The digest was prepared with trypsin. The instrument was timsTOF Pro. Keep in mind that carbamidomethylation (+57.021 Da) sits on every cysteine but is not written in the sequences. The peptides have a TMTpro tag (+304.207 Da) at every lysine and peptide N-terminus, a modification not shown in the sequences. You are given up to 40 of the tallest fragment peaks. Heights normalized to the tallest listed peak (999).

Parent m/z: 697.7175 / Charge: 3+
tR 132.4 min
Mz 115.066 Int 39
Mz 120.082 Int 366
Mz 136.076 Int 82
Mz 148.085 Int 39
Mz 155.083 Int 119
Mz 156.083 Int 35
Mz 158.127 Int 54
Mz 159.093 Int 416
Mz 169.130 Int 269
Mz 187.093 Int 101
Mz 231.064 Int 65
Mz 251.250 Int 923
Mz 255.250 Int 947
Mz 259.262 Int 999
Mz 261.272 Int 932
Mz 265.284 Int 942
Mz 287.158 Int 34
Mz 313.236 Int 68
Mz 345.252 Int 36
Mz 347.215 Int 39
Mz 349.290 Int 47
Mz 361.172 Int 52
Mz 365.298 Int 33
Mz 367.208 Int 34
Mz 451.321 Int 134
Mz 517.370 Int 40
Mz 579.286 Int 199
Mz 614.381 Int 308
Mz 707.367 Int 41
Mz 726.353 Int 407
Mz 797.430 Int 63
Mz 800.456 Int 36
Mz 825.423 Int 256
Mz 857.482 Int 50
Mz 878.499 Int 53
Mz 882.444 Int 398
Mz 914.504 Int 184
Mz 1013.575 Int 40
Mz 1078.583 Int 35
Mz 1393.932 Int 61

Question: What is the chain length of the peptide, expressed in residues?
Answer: Number of residues: 14.

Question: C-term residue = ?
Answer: K (lysine).

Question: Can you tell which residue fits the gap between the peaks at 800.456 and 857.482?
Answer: Peak-to-peak difference 57.026; matches glycine (G), residue mass 57.021.

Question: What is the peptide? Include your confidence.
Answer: GCGFVGPVVGGWYK - very high

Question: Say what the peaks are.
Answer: imm. F = 120.082, imm. Y = 136.076, imm. W = 159.093, y1 = 451.321, b3 = 579.286, y2 = 614.381, b4 = 726.353, a5 = 797.430, y3 = 800.456, b5 = 825.423, y4 = 857.482, b6 = 882.444, y5 = 914.504, y6 = 1013.575

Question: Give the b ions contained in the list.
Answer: b3, b4, b5 and b6.

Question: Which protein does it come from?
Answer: Mitochondrial inner membrane protein Mpv17 (Mpv17, A0A9J7G9L7), residues 91 to 104; it is shared, with other genes numbering 4.

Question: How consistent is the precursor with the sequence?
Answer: +1.8 ppm, based on a calculated m/z of 697.7162.

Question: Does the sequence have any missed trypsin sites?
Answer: Count: 0.